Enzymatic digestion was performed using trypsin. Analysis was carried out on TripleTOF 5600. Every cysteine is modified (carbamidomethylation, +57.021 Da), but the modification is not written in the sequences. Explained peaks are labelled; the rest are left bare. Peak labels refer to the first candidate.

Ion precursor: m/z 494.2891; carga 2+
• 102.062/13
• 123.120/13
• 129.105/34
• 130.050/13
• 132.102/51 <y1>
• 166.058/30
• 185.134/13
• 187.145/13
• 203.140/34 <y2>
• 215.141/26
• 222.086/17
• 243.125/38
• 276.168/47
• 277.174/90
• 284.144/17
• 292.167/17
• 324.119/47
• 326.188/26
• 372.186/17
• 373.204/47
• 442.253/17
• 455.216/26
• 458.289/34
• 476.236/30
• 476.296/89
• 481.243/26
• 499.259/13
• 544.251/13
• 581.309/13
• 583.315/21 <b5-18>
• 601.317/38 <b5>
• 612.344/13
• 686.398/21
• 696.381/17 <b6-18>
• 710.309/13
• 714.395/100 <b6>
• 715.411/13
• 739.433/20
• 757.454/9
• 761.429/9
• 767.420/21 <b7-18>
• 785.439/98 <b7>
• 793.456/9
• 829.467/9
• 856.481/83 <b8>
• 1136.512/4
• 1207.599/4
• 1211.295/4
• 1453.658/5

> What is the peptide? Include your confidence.
KLEETIAAL, very high